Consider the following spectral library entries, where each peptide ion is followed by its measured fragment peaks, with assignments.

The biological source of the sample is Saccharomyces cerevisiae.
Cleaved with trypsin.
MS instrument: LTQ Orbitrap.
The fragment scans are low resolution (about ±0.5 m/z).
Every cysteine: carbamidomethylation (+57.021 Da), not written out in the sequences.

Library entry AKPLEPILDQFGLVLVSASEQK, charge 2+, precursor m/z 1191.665
522.43 7 b5-17,
539.33 7 b5,
649.32 37 y6,
650.43 8 y6 13C,
748.37 13 y7,
749.46 11,
778.47 8,
861.51 33 y8,
862.48 17,
922.82 20 y17^2,
960.00 7,
960.62 17 y9 or b9-17,
977.69 37 b9,
978.76 8 b9 13C,
1083.38 12 y20-18^2,
1092.37 100 y20^2,
1105.59 8 b10,
1130.73 26 y11,
1131.59 9 y11 13C,
1173.57 19,
1174.40 9,
1252.75 7 b11,
1277.59 19 y12,
1322.49 11,
1387.77 7 y13-18,
1388.89 19,
1405.71 35 y13,
1406.75 15 y13 13C,
1422.83 16 b13,
1520.83 26 y14,
1521.78 41 b14,
1522.83 10 b14 13C,
1534.81 7,
1633.73 21 y15,
1635.00 19 b15,
1733.85 35 b16,
1735.00 18 b16 13C,
1844.00 98 y17,
1845.09 52 y17 13C,
1891.93 9 b18
How sure: 0.99

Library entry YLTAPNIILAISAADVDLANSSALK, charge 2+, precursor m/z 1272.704
619.45 7 y6,
690.47 10 y7,
803.64 9,
868.51 7 b8-18,
889.33 14,
918.49 30 y9,
981.33 8,
1017.48 16 y10,
1018.63 8 y10 13C,
1048.79 9 y21^2,
1052.61 15 b10-18,
1053.65 6,
1070.18 8,
1132.52 31 y11,
1133.57 11 y11 13C,
1165.47 28,
1166.43 6,
1183.67 13 b11,
1199.91 6,
1203.61 40 y12,
1204.72 10 y12 13C,
1236.48 9,
1250.98 6,
1252.48 10,
1254.56 24,
1255.41 14,
1323.44 8,
1361.59 100 y14,
1362.53 28 y14 13C,
1394.76 7 b14-18,
1474.64 31 y15,
1475.54 13 y15 13C,
1527.71 7,
1545.73 21 y16,
1546.77 14 y16 13C,
1626.58 6,
1658.77 24 y17,
1659.83 8 y17 13C,
1771.89 13 y18,
1772.85 7 y18 13C
How sure: 0.90